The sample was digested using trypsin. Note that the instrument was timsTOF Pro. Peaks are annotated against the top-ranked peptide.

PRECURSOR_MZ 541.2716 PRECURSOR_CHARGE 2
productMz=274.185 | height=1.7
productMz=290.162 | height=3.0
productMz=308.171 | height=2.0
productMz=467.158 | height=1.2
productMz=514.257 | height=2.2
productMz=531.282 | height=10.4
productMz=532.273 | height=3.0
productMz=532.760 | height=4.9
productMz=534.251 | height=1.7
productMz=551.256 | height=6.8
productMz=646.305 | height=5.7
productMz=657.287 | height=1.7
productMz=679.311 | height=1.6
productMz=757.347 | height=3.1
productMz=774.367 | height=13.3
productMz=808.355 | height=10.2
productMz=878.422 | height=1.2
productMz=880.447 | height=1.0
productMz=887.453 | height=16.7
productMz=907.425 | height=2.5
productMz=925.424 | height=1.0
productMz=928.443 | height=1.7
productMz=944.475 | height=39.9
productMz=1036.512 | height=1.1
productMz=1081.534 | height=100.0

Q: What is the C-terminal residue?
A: R (arginine).

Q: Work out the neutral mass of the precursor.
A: 1080.529 Da, i.e. (m/z − 1.00728) × 2.

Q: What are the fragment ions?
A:
- y(2), 274.185
- b(3)-H2O, 290.162
- b(3), 308.171
- y(4)-NH3, 514.257
- y(4), 531.282
- precursor-H2O²⁺, 532.273
- precursor-NH3²⁺, 532.760
- b(5), 551.256
- y(5), 646.305
- b(6), 679.311
- y(6)-NH3, 757.347
- y(6), 774.367
- b(7), 808.355
- y(7), 887.453
- b(8), 907.425
- y(8), 944.475
- precursor, 1081.534

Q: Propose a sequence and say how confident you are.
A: HGLQDQEVR, probability 0.99

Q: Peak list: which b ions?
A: b3, b5, b6, b7 and b8.

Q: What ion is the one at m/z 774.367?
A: The peak at m/z 774.367 comes from y(6), that is, the last 6 residues (QDQEVR), charge 1+.